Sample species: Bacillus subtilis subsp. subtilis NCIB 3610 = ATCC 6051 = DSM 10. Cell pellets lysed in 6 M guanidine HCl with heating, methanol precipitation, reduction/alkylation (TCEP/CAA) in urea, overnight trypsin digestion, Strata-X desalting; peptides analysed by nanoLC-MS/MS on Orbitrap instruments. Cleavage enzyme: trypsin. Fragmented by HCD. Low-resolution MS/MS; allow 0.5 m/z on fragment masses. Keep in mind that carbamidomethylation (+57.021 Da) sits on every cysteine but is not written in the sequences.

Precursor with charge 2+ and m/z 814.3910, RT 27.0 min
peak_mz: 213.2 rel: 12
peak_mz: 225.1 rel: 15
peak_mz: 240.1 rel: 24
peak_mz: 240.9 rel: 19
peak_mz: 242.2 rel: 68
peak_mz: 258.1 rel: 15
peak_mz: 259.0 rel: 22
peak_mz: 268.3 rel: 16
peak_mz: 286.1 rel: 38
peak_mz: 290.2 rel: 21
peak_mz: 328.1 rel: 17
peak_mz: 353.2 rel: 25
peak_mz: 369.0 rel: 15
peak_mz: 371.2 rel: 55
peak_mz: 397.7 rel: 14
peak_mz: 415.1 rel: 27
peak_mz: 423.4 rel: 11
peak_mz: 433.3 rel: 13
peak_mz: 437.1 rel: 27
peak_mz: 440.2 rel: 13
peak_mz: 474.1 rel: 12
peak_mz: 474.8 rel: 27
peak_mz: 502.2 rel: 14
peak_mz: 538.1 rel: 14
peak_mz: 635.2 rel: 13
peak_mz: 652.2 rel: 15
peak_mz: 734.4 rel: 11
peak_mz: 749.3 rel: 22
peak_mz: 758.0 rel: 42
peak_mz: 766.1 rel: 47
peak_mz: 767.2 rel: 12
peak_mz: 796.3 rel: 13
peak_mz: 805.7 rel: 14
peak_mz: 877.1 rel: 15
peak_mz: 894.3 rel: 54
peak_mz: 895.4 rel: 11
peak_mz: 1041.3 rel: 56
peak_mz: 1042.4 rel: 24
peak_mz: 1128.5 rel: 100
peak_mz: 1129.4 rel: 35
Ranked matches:
* LKEESFQNNTFDR | 0.99
Modifications: none | Calculated mass: 1626.7638 Da | Matched intensity: 64% | Bond coverage: 11 of 12 | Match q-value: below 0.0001 | Organism: Bacillus subtilis | Observed mass: 1626.767 Da | Residues the ladder does not order: D12-R13
Fragment annotation:
mz,ion
225.1,b2-NH3
242.2,b2
290.2,y2
353.2,b3-H2O
371.2,b3
437.1,y3
538.1,y4
635.2,y5-NH3
652.2,y5
734.4,b6
758.0,y12²⁺
766.1,y6
767.2,y6 iso1
894.3,y7
895.4,y7 iso1
1041.3,y8
1042.4,y8 iso1
1128.5,y9
1129.4,y9 iso1